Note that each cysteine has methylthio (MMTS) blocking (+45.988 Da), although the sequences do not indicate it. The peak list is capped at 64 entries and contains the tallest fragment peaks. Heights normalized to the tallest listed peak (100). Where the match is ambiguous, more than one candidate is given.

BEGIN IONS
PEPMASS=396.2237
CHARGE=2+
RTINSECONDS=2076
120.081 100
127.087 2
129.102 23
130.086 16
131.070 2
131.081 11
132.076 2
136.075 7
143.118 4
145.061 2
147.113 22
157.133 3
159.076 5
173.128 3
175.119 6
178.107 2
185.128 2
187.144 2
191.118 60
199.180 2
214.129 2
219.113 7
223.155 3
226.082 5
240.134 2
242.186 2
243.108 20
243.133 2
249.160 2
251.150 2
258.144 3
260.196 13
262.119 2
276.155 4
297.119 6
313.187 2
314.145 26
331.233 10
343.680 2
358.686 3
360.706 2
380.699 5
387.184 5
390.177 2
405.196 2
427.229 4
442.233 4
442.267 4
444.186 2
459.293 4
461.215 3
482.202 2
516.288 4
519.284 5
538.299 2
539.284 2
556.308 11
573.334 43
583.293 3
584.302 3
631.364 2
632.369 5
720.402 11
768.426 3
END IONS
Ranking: {"AFNQALK": "confident"}
Calculated mass: 790.4337 Da; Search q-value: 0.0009; From protein: Clp R domain-containing protein (AXG93_4368s1120, A0A176VZ33); Measured neutral mass: 790.433 Da
Fragment assignments: y1+ 147.113, y2+ 260.196, y3+ 331.233, y4+ 459.293, y5+ 573.334, y6+ 720.402, y6++ 360.706, b2+ 219.113, b4+ 461.215, y1-H2O+ 129.102, y1-NH3+ 130.086, y2-H2O+ 242.186, y4-NH3+ 442.267, y5-NH3+ 556.308, b4-NH3+ 444.186, a2+ 191.118, internal AL-CO 157.133, internal AL 185.128, internal NQ 243.108, internal FN 262.119, internal QAL 313.187, internal NQA 314.145, internal FNQ 390.177, internal NQAL 427.229, immonium F 120.081

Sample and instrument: The sample is from Marchantia polymorpha. Digest: trypsin. The spectra come from Orbitrap Exploris 480, and fragmentation was by HCD.